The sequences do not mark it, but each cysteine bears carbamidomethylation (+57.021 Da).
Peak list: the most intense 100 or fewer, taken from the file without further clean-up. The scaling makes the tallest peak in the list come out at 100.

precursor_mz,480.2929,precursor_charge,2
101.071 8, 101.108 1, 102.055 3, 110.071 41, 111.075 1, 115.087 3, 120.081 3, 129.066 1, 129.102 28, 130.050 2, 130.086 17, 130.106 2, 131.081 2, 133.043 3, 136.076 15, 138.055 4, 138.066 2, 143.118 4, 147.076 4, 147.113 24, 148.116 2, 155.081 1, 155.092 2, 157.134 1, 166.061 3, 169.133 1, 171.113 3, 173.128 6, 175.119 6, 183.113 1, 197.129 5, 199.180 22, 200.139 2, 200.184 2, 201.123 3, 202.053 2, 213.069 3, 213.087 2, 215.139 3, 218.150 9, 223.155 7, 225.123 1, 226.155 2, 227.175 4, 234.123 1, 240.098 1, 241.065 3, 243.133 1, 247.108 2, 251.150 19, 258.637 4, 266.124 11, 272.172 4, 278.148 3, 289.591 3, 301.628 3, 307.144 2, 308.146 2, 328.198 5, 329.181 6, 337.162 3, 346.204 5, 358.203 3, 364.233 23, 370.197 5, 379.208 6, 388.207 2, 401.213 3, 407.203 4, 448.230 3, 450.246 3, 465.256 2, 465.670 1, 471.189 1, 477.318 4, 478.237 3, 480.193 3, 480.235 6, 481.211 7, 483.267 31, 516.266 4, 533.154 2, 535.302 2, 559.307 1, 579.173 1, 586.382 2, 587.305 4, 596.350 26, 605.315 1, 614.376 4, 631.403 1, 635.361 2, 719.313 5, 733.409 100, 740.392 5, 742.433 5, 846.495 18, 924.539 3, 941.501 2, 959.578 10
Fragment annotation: [(147.113, "y1 +K"), (218.150, "y2 +A"), (346.204, "y3 +Q"), (483.267, "y4 +H"), (596.350, "y5 +L"), (733.409, "y6 +H"), (846.495, "y7 +L"), (227.175, "b2 +LL"), (364.233, "b3 +H"), (477.318, "b4 +L"), (614.376, "b5 +H"), (742.433, "b6 +Q"), (129.102, "y1-H2O"), (130.086, "y1-NH3"), (200.139, "y2-H2O"), (201.123, "y2-NH3"), (328.198, "y3-H2O"), (329.181, "y3-NH3"), (465.256, "y4-H2O"), (199.180, "a2"), (586.382, "a5"), (959.578, "precursor"), (223.155, "internal LH-CO"), (251.150, "internal LH"), (266.124, "internal HQ"), (337.162, "internal HQA"), (379.208, "internal LHQ"), (388.207, "internal HLH"), (450.246, "internal LHQA"), (516.266, "internal HLHQ"), (101.071, "imm Q"), (101.108, "imm K"), (110.071, "imm H"), (111.075, "imm H iso1"), (130.106, "y1-H2O iso1"), (148.116, "y1 iso1"), (200.184, "a2 iso1")]
Possible sequences: {"LLHLHQAK": "99%"}
Calculated monoisotopic mass: 958.5712 Da; Matched intensity: 71%; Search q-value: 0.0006; Precursor neutral mass: 958.571 Da

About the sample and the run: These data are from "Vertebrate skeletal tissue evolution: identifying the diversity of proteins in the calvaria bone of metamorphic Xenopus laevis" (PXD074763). The sample derives from Xenopus laevis. Stage NF60 calvaria cleaned with collagenase/trypsin and dried, chondroitinase-treated, then extracted sequentially with 4 M guanidine (E1) and 0.5 M EDTA (E2). SP3 cleanup and trypsin digestion, reversed-phase nanoLC on UltiMate 3000 with Q Exactive HF-X, HCD. The sample: material: calvaria bone (frontoparietal); time: stage NF60 (metamorphic tadpole). Protease for the digest: trypsin. The spectra were recorded on Q Exactive HF-X. These are deconvoluted peaks, so an ion of higher charge, the precursor included, can appear at its 1+ m/z.